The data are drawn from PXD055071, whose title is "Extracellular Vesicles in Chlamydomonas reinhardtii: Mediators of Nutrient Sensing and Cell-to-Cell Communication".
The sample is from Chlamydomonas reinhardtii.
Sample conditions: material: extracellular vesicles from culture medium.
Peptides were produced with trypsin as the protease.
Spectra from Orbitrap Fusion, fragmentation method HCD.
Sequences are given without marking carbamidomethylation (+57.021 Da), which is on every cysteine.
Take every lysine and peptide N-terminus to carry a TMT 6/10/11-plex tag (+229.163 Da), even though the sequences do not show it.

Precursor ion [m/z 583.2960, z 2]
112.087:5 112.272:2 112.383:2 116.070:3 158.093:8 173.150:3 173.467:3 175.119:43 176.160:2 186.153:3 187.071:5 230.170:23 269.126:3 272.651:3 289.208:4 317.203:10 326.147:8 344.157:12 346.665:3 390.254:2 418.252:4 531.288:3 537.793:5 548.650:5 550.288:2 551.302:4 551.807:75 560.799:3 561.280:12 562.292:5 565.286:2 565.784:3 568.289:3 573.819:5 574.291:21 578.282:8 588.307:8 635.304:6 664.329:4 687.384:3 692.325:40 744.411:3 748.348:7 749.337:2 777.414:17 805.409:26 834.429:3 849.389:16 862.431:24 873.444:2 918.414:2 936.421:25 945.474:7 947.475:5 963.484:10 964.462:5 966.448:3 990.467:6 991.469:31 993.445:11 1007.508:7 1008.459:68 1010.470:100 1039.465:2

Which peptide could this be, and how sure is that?
STCGGLGER
Reliability: near certain, 99%

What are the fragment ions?
* 112.087 = immonium R-NH3
* 158.093 = y1-NH3
* 175.119 = y1
* 230.170 = cleaved tag
* 289.208 = a1
* 317.203 = b1
* 344.157 = y3-NH3
* 390.254 = a2
* 418.252 = b2
* 531.288 = y5
* 550.288 = a3
* 574.291 = precursor-H2O++
* 578.282 = b3
* 588.307 = y6
* 635.304 = b4
* 664.329 = a5
* 692.325 = b5
* 748.348 = y7
* 777.414 = a6
* 805.409 = b6
* 849.389 = y8
* 862.431 = b7
* 963.484 = a8
* 991.469 = b8

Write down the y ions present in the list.
y1, y5, y6, y7 and y8.

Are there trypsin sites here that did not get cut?
Missed sites: 0.

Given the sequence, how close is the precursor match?
m/z (calc) = 583.2953; error = +1.2 ppm.

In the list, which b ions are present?
b1, b2, b3, b4, b5, b6, b7 and b8.